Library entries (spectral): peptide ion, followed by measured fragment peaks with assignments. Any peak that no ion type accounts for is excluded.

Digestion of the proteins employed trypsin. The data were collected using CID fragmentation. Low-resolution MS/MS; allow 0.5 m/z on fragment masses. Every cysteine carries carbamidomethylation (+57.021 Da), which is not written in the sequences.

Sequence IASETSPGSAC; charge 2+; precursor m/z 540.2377
250.0|6 y2,401.3|12 b4,
491.1|94 y5,492.1|17 y5 iso1,
502.1|28 b5,503.1|12 b5 iso1,
531.0|100 prec-H2O^2,571.2|22 b6-H2O,
578.2|23 y6,579.2|4 y6 iso1,
589.2|71 b6,590.2|12 b6 iso1,
679.3|8 y7,901.4|9 b10
Probability correct: 98%

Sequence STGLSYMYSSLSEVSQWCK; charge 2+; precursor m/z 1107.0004
493.1|41 y3,708.3|95 y5,
807.3|30 y6,936.4|53 y7,
1005.5|26 y8-H2O,1023.4|90 y8,
1136.4|52 y9,1172.5|27 b11-H2O,
1223.5|59 y10,1310.6|98 y11,
1311.6|34 y11 iso1,1473.6|100 y12,
1474.6|42 y12 iso1,1487.7|29 b14-H2O,
1505.5|32 b14,1604.7|33 y13,
1720.8|36 b16
Probability correct: 99%